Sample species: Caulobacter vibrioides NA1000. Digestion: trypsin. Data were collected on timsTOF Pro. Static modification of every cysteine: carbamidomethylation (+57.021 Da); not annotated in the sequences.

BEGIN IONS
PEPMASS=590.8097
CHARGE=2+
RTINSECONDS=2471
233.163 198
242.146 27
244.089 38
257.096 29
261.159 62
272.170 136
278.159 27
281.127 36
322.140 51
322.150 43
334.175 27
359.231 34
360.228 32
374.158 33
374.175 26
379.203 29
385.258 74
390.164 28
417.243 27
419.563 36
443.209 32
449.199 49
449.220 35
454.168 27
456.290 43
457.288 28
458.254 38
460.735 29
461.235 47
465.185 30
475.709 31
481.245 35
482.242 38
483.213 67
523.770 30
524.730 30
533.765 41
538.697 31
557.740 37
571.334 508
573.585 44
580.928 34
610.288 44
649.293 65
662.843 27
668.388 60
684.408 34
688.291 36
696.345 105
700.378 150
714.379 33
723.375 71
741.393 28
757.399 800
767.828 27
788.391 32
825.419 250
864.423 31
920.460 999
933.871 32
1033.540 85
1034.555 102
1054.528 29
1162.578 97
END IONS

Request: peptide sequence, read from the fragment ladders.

A precursor at m/z 590.8097 with charge 2+ means a neutral mass of 1179.605 Da.

With water plus a proton (19.018) as the starting point, the y ladder from the C-terminus reads:
y2 272.170: +253.152 = a gap that may be P + R (this step gives no order)
y3 385.258: +113.088 = L/I
y4 571.334: +186.076 = W
y5 700.378: +129.044 = E
y6 757.399: +57.021 = G
y7 920.460: +163.061 = Y
y8 1033.540: +113.080 = L/I
Final y -> MH+: 147.07 = F

b fragments, read from the N-terminus, starting with one proton (1.007):
b2 261.159: +260.152 = a gap that may be F + L/I (this step gives no order)
b4 481.245: +220.086 = a gap that may be G + Y (this step gives no order)
b5 610.288: +129.043 = E

These singly charged ions give only part of the sequence: FLYGEWL<253.152>. Leu and Ile weigh the same, so both are written L.

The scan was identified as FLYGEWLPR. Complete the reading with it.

PR weighs 253.154, for the gap of 253.152.
Peptide mass: 1179.608 Da (calculated).

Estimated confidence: high
Identified fragments:
233.163: a2
261.159: b2
272.170: y2
334.175: int. LYG
379.203: y6^2
385.258: y3
460.735: y7^2
481.245: b4
571.334: y4
610.288: b5
700.378: y5
757.399: y6
920.460: y7
1033.540: y8